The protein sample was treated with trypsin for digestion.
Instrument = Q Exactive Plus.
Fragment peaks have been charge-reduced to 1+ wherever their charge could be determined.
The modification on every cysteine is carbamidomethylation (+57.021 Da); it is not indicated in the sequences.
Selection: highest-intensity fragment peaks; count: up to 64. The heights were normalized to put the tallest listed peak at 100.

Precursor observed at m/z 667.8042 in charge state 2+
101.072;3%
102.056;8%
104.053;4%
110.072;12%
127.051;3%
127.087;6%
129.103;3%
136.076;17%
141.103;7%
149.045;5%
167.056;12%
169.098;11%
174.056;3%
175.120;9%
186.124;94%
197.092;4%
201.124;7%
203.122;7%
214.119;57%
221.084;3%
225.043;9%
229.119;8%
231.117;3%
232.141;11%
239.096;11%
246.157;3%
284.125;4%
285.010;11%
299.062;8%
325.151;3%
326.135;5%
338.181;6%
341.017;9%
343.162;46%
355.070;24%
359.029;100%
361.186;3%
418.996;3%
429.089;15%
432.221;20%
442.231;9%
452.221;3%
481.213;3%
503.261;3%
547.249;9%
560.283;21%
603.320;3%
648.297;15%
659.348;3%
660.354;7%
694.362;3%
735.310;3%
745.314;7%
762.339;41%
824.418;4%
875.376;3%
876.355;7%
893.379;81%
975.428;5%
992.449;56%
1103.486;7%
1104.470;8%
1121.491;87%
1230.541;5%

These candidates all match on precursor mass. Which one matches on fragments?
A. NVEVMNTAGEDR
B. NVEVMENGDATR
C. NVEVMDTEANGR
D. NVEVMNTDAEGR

Pick D, NVEVMNTDAEGR. Number of matched b and y ions: 10 for A, 8 for B, 10 for C and 13 for D.

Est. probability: 0.99
Peak annotations: [(175.120, "y1 +R"), (232.141, "y2 +G"), (361.186, "y3 +E"), (432.221, "y4 +A"), (547.249, "y5 +D"), (648.297, "y6 +T"), (762.339, "y7 +N"), (893.379, "y8 +M"), (992.449, "y9 +V"), (1121.491, "y10 +E"), (214.119, "b2 +NV"), (343.162, "b3 +E"), (442.231, "b4 +V"), (745.314, "y7-NH3"), (875.376, "y8-H2O"), (876.355, "y8-NH3"), (975.428, "y9-NH3"), (1104.470, "y10-NH3"), (197.092, "b2-NH3"), (325.151, "b3-H2O"), (326.135, "b3-NH3"), (186.124, "a2"), (201.124, "internal VE-CO"), (203.122, "internal VM-CO"), (229.119, "internal VE"), (231.117, "internal VM"), (102.056, "imm(E)"), (104.053, "imm(M)")]